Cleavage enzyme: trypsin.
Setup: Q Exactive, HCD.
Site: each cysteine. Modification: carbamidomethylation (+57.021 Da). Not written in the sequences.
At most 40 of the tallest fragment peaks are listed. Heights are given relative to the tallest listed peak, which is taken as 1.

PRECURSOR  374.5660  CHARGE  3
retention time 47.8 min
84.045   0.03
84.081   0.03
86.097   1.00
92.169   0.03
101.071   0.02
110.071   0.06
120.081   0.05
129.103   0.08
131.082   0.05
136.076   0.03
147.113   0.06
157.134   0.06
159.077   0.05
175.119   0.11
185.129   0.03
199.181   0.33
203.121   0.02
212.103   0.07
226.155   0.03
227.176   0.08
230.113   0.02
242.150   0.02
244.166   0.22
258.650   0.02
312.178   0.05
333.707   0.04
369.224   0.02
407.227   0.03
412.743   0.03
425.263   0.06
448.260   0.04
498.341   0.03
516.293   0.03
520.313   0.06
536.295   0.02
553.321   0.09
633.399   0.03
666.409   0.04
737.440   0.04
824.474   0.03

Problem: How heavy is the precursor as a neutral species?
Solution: 1120.676 Da = 3 × (m/z − 1.00728).

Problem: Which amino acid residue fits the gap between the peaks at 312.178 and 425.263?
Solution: A residue mass of 113.084, that of leucine or isoleucine (L/I), matches the observed gap of 113.085.

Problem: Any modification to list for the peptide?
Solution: Modifications to report: none.

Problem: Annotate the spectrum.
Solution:
175.119 y1+
312.178 y2+
425.263 y3+
553.321 y4+
666.409 y5+
333.707 y5++
737.440 y6+
369.224 y6++
824.474 y7+
412.743 y7++
448.260 y8++
227.176 b2+
536.295 y4-NH3+
199.181 a2+
131.082 int AS-CO
157.134 int LA-CO
159.077 int AS
185.129 int LA
212.103 int ASA-H2O
230.113 int ASA
242.150 int LQ
84.045 immonium Q-NH3
86.097 immonium L/I
101.071 immonium Q
110.071 immonium H

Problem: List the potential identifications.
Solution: LLASALQIHR - very high

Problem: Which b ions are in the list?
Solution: b2.

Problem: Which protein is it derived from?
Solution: Ectonucleoside triphosphate diphosphohydrolase 2 (Entpd2, O55026), residues 252 to 261.

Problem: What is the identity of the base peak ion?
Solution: m/z 86.097, ion immonium L/I, the immonium ion of leucine or isoleucine.